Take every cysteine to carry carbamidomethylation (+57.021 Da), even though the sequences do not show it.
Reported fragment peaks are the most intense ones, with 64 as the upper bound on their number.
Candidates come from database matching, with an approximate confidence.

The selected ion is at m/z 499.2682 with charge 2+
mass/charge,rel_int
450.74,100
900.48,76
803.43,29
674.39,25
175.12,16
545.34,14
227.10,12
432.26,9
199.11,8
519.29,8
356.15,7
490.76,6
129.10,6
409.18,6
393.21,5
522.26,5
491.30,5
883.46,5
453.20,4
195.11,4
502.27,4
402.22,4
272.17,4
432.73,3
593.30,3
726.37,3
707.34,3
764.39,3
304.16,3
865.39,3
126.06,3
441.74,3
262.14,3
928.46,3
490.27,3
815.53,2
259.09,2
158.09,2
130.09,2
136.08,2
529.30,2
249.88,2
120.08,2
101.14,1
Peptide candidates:
* PPEEIKER (almost certain)
Formula: C43H72N12O15; Mass error: -2.2 ppm; Termini: one end was not made by the enzyme; Residues the ladder does not order: none
Fragment assignments:
158.09: y1-NH3
175.12: y1
195.11: b2
199.11: internal PE-CO
227.10: internal PE
304.16: y2
356.15: internal PEE
393.21: y6-H2O^2
402.22: y6^2
432.26: y3
441.74: y7-H2O^2
450.74: y7^2
453.20: b4
490.27: prec-H2O^2
490.76: prec-NH3^2
545.34: y4
674.39: y5
726.37: internal PEEIKE
803.43: y6
883.46: y7-NH3
900.48: y7

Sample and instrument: Taxon: Homo sapiens. Sample conditions: strain: HepG2; material: cell lysate; extract: biotinylated RNA probe streptavidin pull-down; fraction: gel band 03. Cleaved with trypsin. The measurements were made on Orbitrap Fusion Lumos.